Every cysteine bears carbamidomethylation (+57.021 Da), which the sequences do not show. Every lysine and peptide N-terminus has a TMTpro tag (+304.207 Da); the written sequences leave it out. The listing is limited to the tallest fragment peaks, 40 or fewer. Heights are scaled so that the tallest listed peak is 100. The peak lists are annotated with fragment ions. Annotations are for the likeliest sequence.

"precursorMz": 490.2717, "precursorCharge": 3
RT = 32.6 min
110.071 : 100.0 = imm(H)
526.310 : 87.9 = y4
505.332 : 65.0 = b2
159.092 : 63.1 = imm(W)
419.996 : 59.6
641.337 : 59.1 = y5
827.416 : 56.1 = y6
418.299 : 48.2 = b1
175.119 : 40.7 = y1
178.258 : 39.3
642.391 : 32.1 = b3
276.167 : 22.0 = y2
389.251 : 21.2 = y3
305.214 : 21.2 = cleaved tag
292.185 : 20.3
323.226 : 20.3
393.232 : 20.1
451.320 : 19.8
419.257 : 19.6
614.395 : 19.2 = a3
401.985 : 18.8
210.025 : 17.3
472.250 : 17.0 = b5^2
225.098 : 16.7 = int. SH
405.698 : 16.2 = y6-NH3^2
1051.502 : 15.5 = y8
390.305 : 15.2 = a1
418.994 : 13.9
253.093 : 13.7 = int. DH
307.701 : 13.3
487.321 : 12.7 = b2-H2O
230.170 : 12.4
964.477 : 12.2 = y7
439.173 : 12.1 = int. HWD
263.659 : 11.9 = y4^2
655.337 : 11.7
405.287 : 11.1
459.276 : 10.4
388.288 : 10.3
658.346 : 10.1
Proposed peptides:
* LSHWDHITR, 99%
Modifications: only the fixed ones
Elemental formula: C60[13C]7H102N18[15N]2O17
Intensity explained: 70%
Cleavages seen: 8 of 8
Precursor neutral mass: 1467.793 Da
Termini: one end was not made by the enzyme
Order not shown by the fragments: none

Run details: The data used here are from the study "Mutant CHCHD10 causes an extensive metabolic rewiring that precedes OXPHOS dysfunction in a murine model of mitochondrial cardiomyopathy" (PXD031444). The biological source of the sample is Mus musculus. Sample conditions: material: heart. enzyme=trypsin. Instrument: Orbitrap Fusion Lumos, HCD.